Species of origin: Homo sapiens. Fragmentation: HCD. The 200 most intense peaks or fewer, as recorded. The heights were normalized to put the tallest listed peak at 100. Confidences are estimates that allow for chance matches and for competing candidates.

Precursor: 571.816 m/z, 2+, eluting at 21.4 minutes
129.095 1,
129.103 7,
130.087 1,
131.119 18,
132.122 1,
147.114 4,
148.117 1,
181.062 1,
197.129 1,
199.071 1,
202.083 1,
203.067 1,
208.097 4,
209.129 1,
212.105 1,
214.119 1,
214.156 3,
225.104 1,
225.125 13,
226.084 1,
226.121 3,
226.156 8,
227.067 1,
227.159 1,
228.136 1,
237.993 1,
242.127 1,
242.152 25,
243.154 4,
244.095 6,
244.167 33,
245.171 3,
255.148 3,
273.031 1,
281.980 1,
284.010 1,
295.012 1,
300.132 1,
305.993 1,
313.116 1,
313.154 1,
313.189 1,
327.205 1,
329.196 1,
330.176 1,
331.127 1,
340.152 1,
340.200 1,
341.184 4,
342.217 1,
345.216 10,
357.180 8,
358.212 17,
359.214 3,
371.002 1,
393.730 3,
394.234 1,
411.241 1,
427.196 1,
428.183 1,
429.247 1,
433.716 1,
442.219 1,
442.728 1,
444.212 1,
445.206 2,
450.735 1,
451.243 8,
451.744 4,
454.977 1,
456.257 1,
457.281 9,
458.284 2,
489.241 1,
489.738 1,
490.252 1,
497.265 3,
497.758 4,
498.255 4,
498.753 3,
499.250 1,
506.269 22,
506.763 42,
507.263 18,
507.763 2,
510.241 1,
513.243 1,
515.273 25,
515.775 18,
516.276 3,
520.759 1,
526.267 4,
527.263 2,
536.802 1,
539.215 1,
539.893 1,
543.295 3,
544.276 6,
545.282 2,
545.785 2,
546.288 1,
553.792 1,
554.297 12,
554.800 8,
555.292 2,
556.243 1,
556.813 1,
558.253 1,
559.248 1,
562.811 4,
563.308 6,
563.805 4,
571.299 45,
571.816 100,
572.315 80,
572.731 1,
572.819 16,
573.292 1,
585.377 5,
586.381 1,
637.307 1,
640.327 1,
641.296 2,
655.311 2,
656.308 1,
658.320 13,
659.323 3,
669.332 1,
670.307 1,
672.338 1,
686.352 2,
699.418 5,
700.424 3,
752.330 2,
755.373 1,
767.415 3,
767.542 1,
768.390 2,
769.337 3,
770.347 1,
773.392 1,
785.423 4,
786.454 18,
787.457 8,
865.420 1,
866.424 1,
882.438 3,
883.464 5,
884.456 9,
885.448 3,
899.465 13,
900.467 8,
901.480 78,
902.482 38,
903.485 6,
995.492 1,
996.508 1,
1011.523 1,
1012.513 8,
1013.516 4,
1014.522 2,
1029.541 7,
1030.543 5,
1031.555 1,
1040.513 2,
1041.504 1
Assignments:
y1-H2O 129.103
y1-NH3 130.087
y1 147.114
y1 M+1 148.117
int(SN) 202.083
int(DS) 203.067
int(NP) 212.105
int(VN) 214.119
a2 214.156
b2-NH3 225.125
y2-H2O 226.156
y2-H2O M+1 227.159
b2 242.152
b2 M+1 243.154
int(QD) 244.095
y2 244.167
y2 M+1 245.171
int(QDS-H2O) 313.116
int(QDS) 331.127
b3-NH3 340.152
y3-H2O 340.200
y3-NH3 341.184
int(NKV) 342.217
b3 357.180
y3 358.212
y3 M+1 359.214
y7(2+) 393.730
y7(2+) M+1 394.234
int(SNKV) 429.247
y8-NH3(2+) 442.728
b4 444.212
int(DSNK) 445.206
y8(2+) 451.243
y8(2+) M+1 451.744
int(NKVN) 456.257
y4 457.281
y4 M+1 458.284
b9-NH3(2+) 490.252
y9-H2O(2+) 506.269
y9-NH3(2+) 506.763
y9-NH3(2+) M+1 507.263
y9-NH3(2+) M+2 507.763
y9(2+) 515.273
y9(2+) M+1 515.775
y9(2+) M+2 516.276
b5 558.253
prec-H2O(2+) 562.811
prec-NH3(2+) 563.308
prec-NH3(2+) M+1 563.805
prec(2+) 571.816
prec(2+) M+1 572.315
prec(2+) M+2 572.819
y5 585.377
y5 M+1 586.381
b6 686.352
y6 699.418
y6 M+1 700.424
b7-H2O 767.415
b7-NH3 768.390
b7 785.423
y7 786.454
y7 M+1 787.457
b8-NH3 882.438
y8-H2O 883.464
y8-NH3 884.456
b8 899.465
b8 M+1 900.467
y8 901.480
y8 M+1 902.482
y8 M+2 903.485
y9-H2O 1011.523
y9-NH3 1012.513
y9-NH3 M+1 1013.516
y9-NH3 M+2 1014.522
y9 1029.541
y9 M+1 1030.543
y9 M+2 1031.555
Leading candidate: IQDSNKVNPK
Certainty: near certain
Modifications: none
Calculated mass: 1141.6091 Da
Cleavages seen: 9 of 9
Protein: Dedicator of cytokinesis protein 10 (DOCK10, Q96BY6)
Residues: 1929-1938
Taxon: Homo sapiens
Precursor neutral mass: 1141.617 Da